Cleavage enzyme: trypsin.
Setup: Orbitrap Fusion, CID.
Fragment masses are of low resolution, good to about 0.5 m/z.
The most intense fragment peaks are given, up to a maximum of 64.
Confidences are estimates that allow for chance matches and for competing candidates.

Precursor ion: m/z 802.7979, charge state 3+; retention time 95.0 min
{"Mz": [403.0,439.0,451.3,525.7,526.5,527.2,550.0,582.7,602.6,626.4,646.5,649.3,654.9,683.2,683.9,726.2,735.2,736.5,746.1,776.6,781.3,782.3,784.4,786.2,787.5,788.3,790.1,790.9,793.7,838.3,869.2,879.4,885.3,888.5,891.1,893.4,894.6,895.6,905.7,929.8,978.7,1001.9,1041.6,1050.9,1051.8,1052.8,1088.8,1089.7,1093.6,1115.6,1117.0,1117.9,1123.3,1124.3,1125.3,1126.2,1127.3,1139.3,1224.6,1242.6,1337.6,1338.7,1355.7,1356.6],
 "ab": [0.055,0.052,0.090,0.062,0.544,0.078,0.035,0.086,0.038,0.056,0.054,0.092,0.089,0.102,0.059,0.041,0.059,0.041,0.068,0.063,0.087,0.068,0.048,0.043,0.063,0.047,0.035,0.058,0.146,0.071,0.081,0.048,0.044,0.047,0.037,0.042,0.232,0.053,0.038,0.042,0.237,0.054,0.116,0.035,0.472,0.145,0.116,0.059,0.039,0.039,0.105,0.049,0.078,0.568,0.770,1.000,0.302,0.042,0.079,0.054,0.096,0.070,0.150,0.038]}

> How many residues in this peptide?
Number of residues: 15.

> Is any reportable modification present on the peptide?
Yep: a TMTpro tag on the N-terminus, a TMTpro tag on K14 and a TMTpro tag on K15.

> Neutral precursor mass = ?
Evaluating 3 × (m/z − 1.00728) gives 2405.372 Da.

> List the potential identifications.
[TMTpro]-NTESSAFGGSLPAK[TMTpro]K[TMTpro]
Confidence: 99%
Also possible: none close

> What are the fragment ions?
451.3 is y1 | 526.5 is y4++ | 550.0 is b8++ | 649.3 is b3 | 654.9 is y7++ | 683.2 is y8++ | 736.5 is b4 | 894.6 is b6 | 895.6 is b6 iso1 | 978.7 is b14++ | 1041.6 is b7 | 1051.8 is y4 | 1052.8 is y4 iso1 | 1224.6 is b10-H2O | 1242.6 is b10 | 1337.6 is b11-H2O | 1355.7 is b11 | 1356.6 is b11 iso1

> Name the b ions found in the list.
b3, b4, b6, b7, b8, b10, b11 and b14.

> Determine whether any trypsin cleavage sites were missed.
1: after K14.

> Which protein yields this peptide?
HAUS augmin-like complex subunit 6 (HAUS6, Q7Z4H7), residues 515 to 529.

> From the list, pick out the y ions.
y1, y4, y7 and y8.